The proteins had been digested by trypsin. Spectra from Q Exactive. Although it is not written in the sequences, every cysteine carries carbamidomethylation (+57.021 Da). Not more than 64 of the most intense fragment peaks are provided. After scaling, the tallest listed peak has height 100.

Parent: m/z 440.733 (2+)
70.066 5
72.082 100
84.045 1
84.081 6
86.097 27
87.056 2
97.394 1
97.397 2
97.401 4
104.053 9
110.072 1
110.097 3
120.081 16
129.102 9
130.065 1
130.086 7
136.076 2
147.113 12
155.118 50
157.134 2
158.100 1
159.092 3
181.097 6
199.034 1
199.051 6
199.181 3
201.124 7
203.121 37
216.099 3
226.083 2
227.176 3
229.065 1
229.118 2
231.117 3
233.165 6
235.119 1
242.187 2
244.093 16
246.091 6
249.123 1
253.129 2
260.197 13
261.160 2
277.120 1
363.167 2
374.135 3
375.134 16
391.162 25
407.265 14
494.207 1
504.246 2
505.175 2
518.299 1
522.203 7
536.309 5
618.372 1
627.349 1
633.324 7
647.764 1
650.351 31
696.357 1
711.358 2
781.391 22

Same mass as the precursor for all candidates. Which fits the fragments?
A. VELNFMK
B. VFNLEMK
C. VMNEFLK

Selected: C, VMNEFLK. The counts of b and y ions that match are 3 for A, 2 for B and 7 for C.

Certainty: almost certain
Explained peaks: 72.082 V immonium; 84.045 E-H2O immonium; 84.081 K-NH3 immonium; 86.097 L/I immonium; 87.056 N immonium; 104.053 M immonium; 120.081 F immonium; 129.102 y1-H2O; 130.086 y1-NH3; 147.113 y1; 203.121 a2; 216.099 int. NE-CO; 226.083 int. NE-H2O; 231.117 b2; 233.165 int. FL-CO; 242.187 y2-H2O; 244.093 int. NE; 246.091 int. MN; 249.123 int. EF-CO; 260.197 y2; 261.160 int. FL; 277.120 int. EF; 375.134 int. MNE; 391.162 int. NEF; 407.265 y3; 504.246 int. NEFL; 518.299 y4-H2O; 522.203 int. MNEF; 536.309 y4; 633.324 y5-NH3; 650.351 y5; 781.391 y6